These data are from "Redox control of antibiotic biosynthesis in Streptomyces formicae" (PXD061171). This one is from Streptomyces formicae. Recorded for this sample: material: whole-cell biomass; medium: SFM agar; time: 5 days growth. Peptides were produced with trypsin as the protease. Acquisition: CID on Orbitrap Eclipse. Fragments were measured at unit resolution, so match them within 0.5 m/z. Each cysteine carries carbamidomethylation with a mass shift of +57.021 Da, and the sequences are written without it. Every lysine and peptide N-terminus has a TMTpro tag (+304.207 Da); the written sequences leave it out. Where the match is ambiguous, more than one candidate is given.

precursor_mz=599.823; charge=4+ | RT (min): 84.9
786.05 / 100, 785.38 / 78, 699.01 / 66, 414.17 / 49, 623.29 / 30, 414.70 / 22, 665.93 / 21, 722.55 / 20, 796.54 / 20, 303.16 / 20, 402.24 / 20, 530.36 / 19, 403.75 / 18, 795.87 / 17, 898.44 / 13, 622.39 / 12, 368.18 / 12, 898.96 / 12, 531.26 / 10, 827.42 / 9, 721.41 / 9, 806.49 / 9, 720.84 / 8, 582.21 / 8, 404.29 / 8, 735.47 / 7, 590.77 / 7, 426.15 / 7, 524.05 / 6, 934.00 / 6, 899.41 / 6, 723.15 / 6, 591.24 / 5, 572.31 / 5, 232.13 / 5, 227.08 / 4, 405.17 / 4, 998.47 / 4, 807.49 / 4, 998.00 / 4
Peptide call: AFVLAPWHDVEPEAQVAGR
Conf.: 99%
Modified residues: only the fixed ones
Matched intensity: 43%
Bonds covered: 10 of 18
Precursor neutral mass: 2395.263 Da
Marked peaks:
786.05 / 100 (n/a), 785.38 / 78 (b11^2), 699.01 / 66 (n/a), 414.17 / 49 (y8^2), 623.29 / 30 (n/a), 414.70 / 22 (n/a), 665.93 / 21 (n/a), 722.55 / 20 (n/a), 796.54 / 20 (n/a), 303.16 / 20 (y3), 402.24 / 20 (y4), 530.36 / 19 (y5), 403.75 / 18 (b5^2), 795.87 / 17 (y14^2), 898.44 / 13 (b13^2), 622.39 / 12 (b3), 368.18 / 12 (n/a), 898.96 / 12 (n/a), 531.26 / 10 (n/a), 827.42 / 9 (y8), 721.41 / 9 (n/a), 806.49 / 9 (b5), 720.84 / 8 (b10^2), 582.21 / 8 (n/a), 404.29 / 8 (n/a), 735.47 / 7 (b4), 590.77 / 7 (n/a), 426.15 / 7 (n/a), 524.05 / 6 (n/a), 934.00 / 6 (b14^2), 899.41 / 6 (n/a), 723.15 / 6 (n/a), 591.24 / 5 (n/a), 572.31 / 5 (n/a), 232.13 / 5 (y2), 227.08 / 4 (n/a), 405.17 / 4 (n/a), 998.47 / 4 (b15^2), 807.49 / 4 (b5+i), 998.00 / 4 (n/a)